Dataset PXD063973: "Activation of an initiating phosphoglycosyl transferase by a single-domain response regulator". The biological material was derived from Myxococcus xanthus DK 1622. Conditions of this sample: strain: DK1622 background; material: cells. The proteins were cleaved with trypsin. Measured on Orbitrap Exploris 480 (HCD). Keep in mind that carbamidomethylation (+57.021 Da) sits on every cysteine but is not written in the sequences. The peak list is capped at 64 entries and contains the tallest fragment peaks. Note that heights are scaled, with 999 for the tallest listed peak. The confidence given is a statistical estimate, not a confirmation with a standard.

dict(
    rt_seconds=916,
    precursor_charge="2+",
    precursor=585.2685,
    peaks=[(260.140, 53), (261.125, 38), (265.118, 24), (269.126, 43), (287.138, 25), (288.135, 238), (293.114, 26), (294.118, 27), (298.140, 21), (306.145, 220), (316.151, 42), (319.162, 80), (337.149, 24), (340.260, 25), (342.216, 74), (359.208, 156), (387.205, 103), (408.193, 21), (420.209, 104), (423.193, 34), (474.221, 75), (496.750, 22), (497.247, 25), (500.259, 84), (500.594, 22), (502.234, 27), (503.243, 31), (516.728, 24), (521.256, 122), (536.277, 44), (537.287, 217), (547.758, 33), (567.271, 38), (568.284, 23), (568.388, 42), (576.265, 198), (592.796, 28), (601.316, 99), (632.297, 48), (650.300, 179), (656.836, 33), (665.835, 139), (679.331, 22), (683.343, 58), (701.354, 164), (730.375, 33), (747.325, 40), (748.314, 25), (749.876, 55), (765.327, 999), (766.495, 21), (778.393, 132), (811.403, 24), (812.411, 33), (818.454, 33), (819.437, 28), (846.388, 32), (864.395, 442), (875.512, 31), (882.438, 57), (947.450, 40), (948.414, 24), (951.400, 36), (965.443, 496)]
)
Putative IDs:
1) GFTVDETTDGK (0.99)
Elemental formula: C49H76N12O21
Calculated mass: 1168.5248 Da
Precursor mass error: -2.0 ppm
Explained intensity: 60%
Stretches of unproven order: G1-F2, D9-K11
Explained peaks:
m/z 288.135: b3-H2O+
m/z 298.140: internal-TVD-H2O
m/z 306.145: b3+
m/z 316.151: internal-TVD
m/z 319.162: y3+
m/z 387.205: b4-H2O+
m/z 420.209: y4+
m/z 474.221: y9-H2O++
m/z 502.234: b5-H2O+
m/z 503.243: y5-H2O+
m/z 521.256: y5+
m/z 547.758: y10-H2O++
m/z 576.265: prec-H2O++
m/z 650.300: y6+
m/z 765.327: y7+
m/z 846.388: y8-H2O+
m/z 864.395: y8+
m/z 948.414: y9-NH3+
m/z 965.443: y9+